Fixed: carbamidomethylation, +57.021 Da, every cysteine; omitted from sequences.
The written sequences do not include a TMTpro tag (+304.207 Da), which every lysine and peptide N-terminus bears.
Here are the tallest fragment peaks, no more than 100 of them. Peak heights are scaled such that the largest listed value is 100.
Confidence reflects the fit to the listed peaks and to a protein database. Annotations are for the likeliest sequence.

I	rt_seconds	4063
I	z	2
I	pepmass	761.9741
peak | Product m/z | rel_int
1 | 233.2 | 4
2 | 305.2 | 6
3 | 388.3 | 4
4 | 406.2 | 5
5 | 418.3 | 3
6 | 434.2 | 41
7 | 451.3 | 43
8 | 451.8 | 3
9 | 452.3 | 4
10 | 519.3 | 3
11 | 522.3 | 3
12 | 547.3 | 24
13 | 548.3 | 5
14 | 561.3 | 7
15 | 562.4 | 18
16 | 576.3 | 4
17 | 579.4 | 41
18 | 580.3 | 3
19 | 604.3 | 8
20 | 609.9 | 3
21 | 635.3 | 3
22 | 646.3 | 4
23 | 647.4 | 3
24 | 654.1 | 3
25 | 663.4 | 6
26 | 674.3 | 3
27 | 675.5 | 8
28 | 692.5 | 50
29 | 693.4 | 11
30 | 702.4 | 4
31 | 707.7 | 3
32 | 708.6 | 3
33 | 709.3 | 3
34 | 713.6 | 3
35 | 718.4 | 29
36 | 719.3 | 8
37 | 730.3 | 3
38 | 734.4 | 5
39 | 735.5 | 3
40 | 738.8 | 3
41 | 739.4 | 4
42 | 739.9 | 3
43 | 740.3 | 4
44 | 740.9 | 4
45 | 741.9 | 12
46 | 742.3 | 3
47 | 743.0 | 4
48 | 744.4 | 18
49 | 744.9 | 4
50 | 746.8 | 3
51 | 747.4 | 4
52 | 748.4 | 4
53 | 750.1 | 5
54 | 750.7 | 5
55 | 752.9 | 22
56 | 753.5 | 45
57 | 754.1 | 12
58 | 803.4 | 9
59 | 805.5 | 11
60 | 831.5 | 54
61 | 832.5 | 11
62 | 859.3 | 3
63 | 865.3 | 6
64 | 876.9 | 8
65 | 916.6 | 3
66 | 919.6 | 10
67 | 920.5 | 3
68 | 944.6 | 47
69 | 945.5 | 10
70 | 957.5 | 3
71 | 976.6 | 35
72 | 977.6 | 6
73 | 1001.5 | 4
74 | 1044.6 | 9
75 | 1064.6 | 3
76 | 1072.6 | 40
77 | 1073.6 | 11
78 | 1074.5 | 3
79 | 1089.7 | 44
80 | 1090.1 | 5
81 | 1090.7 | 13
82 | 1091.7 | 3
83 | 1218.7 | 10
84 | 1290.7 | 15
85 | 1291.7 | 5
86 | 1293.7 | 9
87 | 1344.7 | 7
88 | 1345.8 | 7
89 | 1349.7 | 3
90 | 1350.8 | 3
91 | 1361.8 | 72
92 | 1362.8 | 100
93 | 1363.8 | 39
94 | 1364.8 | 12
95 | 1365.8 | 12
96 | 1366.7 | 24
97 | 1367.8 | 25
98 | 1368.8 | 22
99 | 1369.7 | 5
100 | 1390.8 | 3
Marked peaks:
831.5,b5
692.5,y3
944.6,b6
1089.7,y7
451.3,y1
579.4,y2
434.2,b1
1072.6,b7
976.6,y6
718.4,b4
547.3,b2
752.9,p-18(2+)
562.4,y2-17
832.5,b5+i
805.5,y4
1073.6,b7+i
693.4,y3+i
945.5,b6+i
919.6,y5
604.3,b3
675.5,y3-17
719.3,b4+i
561.3,y2-18
977.6,y6+i
406.2,a1
548.3,b2+i
576.3,a3
580.3,y2+i
519.3,a2
920.5,y5+i
674.3,y3-18
Likeliest peptide: ELGNIIQK
Confidence in the match: high, 99%
Modifications: only the fixed ones; Calculated monoisotopic mass: 1521.9376 Da; Bonds covered: 7 of 7; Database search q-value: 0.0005; Organism: Homo sapiens; Order taken from the database: none

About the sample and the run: Source species: Homo sapiens. Recorded for this sample: strain: Ramos; material: cells; extract: streptavidin enrichment of probe-labelled proteins (protein-directed ABPP); method: TMT multiplex, MS3, Orbitrap; multiplexed conditions: DMSO or competitors FWG-1A, FWG-1B, FWG-2A, FWG-2B (50 µM, 3 h) followed by alkyne probes FWG-3A, FWG-3B, FWG-4A, FWG-4B (10 µM, 1 h); fraction: 08. Enzyme: trypsin. Peptide fragmentation: CID. Fragment tolerance: 0.5 m/z.